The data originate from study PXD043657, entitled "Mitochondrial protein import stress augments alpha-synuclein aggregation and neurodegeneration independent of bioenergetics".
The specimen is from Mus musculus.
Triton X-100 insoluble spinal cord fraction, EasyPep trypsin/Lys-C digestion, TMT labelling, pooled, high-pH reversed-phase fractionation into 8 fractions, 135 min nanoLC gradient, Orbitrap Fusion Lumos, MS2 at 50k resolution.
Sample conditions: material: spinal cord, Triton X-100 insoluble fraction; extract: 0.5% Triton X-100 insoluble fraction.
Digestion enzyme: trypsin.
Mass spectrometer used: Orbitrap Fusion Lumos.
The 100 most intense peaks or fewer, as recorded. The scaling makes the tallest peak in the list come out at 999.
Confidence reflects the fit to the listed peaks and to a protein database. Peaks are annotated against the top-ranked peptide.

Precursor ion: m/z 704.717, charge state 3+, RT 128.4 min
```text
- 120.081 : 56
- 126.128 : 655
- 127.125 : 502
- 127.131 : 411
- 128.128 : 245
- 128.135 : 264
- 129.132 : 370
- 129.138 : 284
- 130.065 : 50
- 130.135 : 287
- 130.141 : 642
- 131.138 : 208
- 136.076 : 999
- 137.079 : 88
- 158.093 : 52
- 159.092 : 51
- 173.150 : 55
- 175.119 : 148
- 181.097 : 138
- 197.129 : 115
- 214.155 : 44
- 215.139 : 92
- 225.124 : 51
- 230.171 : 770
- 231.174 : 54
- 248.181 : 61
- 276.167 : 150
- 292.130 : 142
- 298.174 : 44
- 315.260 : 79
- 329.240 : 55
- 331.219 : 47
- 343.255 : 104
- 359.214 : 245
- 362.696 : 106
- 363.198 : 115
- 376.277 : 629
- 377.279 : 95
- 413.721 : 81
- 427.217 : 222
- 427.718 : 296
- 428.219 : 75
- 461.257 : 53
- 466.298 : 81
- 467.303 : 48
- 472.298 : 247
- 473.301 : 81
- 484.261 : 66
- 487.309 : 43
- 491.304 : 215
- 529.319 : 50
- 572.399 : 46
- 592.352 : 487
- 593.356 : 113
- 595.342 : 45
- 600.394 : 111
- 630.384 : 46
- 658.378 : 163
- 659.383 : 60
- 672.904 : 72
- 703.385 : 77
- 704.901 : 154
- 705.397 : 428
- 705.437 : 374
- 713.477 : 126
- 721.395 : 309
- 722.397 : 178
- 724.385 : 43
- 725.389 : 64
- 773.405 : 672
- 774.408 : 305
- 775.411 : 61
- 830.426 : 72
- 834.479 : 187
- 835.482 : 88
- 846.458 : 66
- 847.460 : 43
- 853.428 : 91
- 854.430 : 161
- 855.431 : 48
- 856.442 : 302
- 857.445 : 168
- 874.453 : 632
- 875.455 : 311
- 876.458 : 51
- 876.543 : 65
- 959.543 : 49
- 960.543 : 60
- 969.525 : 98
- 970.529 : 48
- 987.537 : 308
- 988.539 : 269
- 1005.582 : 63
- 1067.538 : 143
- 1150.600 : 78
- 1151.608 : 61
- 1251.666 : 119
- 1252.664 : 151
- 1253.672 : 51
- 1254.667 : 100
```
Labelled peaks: 376.277 y1 +K[TMT6plex]; 491.304 y2 +D; 592.352 y3 +T; 721.395 y4 +E; 834.479 y5 +L; 359.214 b1 +[TMT6plex]-E; 472.298 b2 +L; 658.378 b3 +W; 773.405 b4 +D; 874.453 b5 +T; 987.537 b6 +L; 1150.600 b7 +Y; 703.385 y4-H2O; 856.442 b5-H2O; 969.525 b6-H2O; 331.219 a1; 630.384 a3; 846.458 a5; 959.543 a6; 197.129 int(TL-H2O); 215.139 int(TL); 292.130 int(YQ); 136.076 Y immonium; 159.092 W immonium; 230.171 intact tag; 126.128 reporter; 127.125 reporter; 127.131 reporter; 128.128 reporter; 128.135 reporter; 129.132 reporter; 129.138 reporter; 130.135 reporter; 130.141 reporter; 131.138 reporter; 137.079 Y immonium M+1; 231.174 intact tag M+1; 377.279 y1 M+1; 473.301 b2 M+1; 593.356 y3 M+1; 659.383 b3 M+1; 722.397 y4 M+1; 774.408 b4 M+1; 775.411 b4 M+2; 835.482 y5 M+1; 847.460 a5 M+1; 857.445 b5-H2O M+1; 875.455 b5 M+1; 876.458 b5 M+2; 960.543 a6 M+1; 970.529 b6-H2O M+1; 988.539 b6 M+1; 1151.608 b7 M+1
Peptide call: [TMT6plex]-ELWDTLYQLETDK[TMT6plex]
Confidence: very strong
Modified residues: a TMT 6/10/11-plex tag on the N-terminus and a TMT 6/10/11-plex tag on K13; Chemical formula: C91[13C]8H152N18[15N]2O30; Matched intensity: 73%; Bond coverage: 12 of 12; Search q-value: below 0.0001; Protein match: Troponin T, fast skeletal muscle (Tnnt3, Q9QZ47); Location: 216-228; Order taken from the database: none
Probably mixed in: [TMT6plex]-ISGLIYEETR/2 at m/z 705.40, with 175.119 y1; 276.167 y2; 487.309 b3; 600.394 b4; 713.477 b5; 876.543 b6; 1005.582 b7; 1067.538 y9